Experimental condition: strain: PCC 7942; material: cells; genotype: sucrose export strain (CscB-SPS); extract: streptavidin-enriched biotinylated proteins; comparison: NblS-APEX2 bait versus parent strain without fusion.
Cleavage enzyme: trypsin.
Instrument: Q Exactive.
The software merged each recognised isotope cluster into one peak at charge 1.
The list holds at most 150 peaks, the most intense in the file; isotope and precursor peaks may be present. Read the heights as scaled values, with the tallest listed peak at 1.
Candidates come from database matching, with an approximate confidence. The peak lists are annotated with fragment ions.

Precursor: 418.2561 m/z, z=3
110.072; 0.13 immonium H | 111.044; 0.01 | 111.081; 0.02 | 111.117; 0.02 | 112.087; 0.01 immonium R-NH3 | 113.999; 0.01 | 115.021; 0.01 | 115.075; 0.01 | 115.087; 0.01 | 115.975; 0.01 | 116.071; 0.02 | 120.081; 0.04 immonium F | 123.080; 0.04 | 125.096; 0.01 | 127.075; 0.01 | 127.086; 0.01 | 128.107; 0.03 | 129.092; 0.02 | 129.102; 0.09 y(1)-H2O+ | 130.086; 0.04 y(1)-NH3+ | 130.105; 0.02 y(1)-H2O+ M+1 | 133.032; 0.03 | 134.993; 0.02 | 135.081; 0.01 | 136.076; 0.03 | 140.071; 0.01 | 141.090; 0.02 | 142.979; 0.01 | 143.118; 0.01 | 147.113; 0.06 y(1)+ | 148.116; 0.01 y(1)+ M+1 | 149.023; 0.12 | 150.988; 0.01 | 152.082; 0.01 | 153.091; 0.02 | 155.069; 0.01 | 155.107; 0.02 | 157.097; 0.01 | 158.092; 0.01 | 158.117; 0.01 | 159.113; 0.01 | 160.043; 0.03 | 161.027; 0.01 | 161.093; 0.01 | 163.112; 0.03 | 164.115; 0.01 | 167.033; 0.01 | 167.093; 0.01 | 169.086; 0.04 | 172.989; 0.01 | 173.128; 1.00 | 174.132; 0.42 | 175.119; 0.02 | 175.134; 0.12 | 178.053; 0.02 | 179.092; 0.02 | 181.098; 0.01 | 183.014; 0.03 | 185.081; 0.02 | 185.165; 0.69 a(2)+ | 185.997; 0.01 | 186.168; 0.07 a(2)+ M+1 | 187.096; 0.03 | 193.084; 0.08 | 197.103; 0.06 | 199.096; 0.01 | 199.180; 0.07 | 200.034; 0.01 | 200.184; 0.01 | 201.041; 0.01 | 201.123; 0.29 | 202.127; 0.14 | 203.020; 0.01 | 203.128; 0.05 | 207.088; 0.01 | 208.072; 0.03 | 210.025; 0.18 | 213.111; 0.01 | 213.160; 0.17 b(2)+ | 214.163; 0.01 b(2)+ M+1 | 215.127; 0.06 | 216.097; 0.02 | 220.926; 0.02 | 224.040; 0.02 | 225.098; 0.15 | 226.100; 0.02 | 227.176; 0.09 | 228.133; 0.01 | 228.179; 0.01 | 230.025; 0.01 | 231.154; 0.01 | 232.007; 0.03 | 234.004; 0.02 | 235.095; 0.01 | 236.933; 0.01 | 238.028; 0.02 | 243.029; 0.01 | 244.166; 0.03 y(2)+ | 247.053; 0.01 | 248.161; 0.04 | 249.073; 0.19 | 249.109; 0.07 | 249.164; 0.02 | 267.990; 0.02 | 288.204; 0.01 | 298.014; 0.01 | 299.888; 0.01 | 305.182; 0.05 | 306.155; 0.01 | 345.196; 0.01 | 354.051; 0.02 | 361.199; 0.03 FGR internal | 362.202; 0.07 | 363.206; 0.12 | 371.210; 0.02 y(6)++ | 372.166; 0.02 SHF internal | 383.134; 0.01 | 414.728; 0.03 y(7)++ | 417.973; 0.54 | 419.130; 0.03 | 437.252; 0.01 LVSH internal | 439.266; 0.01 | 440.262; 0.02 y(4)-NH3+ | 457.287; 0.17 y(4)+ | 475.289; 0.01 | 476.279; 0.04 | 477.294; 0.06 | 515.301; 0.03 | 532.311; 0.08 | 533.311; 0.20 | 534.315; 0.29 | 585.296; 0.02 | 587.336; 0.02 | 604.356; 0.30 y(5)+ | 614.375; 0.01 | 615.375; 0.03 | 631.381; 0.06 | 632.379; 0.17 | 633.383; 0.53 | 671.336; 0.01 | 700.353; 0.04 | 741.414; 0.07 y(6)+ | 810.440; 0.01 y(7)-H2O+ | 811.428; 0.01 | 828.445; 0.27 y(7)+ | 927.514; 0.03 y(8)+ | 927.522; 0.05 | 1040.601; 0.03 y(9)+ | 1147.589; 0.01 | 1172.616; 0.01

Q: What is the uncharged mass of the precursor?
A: First m/z − 1.00728, then × 3: 1251.746 Da.

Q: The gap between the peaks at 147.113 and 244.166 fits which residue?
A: Between the peaks lies a gap of 97.053, matching proline (P), for which the residue mass is 97.053.

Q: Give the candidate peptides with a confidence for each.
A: VILVSHFGRPK
Confidence: 99%
Alternative assignments: none